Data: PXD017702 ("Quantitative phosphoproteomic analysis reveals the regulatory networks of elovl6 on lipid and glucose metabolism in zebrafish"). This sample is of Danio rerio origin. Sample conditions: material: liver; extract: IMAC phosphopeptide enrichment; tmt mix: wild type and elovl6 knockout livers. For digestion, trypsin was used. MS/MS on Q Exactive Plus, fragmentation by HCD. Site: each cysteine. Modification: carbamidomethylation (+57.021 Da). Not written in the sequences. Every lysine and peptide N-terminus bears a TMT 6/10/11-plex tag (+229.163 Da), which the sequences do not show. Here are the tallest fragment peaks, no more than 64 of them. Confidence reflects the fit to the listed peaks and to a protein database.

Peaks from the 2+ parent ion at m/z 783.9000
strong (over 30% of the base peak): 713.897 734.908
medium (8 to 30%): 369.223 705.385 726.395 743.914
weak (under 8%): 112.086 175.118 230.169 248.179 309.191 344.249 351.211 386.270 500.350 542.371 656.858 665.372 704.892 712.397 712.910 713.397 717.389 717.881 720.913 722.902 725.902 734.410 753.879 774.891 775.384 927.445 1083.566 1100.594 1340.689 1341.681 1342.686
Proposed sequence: RRPGFMGS[Phospho]PPR (0.90)
Molecular formula: C62[13C]4H109N21[15N]O18PS
Cleavages seen: 4 of 10
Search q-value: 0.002
Protein's organism: Danio rerio
Peak annotations:
ion	m/z
imm. R-NH3	112.086
y1	175.118
whole tag	230.169
y3-H2O	351.211
y3	369.223
b1	386.270
b2	542.371
p-H3PO4^2+	734.908
p-H2O^2+	774.891
p-NH3^2+	775.384
y9-H3PO4	927.445
y10-H3PO4	1083.566
b8-H3PO4	1100.594